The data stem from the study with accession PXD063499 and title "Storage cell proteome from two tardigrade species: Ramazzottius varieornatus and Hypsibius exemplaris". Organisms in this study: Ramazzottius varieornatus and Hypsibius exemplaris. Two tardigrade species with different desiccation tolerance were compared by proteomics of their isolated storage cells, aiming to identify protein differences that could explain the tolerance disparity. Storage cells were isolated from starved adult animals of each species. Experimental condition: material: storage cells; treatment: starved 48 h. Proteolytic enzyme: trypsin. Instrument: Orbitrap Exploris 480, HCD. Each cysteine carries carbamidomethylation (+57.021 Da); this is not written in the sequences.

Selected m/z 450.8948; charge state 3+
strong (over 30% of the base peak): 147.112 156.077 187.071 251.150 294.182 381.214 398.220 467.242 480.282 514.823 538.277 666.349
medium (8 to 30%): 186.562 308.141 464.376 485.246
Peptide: IHFSAEGEVSFK
Est. probability: 99%
Formula: C62H91N15O19
Theoretical neutral mass: 1349.6616 Da
Mass error: +0.7 ppm
Matched intensity: 80%
Bonds covered: 8 of 11
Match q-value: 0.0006
Protein's organism: Hypsibius exemplaris
Observed mass: 1349.663 Da
Residues the ladder does not order: I1-H2, A5-E6, G7-E8
Ions assigned: 147.112 = y1; 187.071 = internal EG; 251.150 = b2; 294.182 = y2; 381.214 = y3; 398.220 = b3; 467.242 = b4-H2O; 480.282 = y4; 485.246 = b4; 538.277 = b5-H2O; 666.349 = y6